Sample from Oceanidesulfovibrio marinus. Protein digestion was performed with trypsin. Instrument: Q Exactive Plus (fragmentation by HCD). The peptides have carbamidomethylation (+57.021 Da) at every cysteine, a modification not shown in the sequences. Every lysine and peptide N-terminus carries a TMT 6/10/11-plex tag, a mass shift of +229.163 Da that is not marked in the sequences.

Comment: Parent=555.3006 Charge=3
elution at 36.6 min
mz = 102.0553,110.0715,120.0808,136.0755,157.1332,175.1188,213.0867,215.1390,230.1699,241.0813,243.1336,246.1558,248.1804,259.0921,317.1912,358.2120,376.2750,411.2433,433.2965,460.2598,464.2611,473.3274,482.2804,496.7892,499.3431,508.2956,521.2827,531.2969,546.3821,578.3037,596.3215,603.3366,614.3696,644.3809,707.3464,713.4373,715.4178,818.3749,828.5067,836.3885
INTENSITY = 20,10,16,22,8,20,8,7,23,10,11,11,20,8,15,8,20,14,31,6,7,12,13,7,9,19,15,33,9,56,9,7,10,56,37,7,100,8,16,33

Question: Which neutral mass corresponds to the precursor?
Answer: The expression (m/z − 1.00728) × 3 evaluates to 1662.880 Da.

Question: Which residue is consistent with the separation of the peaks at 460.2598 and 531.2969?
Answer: A residue mass of 71.0371, that of alanine (A), matches the observed gap of 71.0371.

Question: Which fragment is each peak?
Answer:
175.1188: y1
246.1558: y2
317.1912: y3
464.2611: y4
521.2827: y5
578.3037: y6
707.3464: y7
836.3885: y8
460.2598: b2
531.2969: b3
644.3809: b4
715.4178: b5
828.5067: b6
818.3749: y8-H2O
215.1390: int. IE-CO
241.0813: int. EE-H2O
243.1336: int. IE
259.0921: int. EE
102.0553: E immonium
120.0808: F immonium
230.1699: whole tag

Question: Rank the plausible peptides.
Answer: TEALAIEEGGFAAR - 99%

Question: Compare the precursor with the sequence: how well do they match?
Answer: The m/z should be 555.2999 in theory, so the error is +1.2 ppm.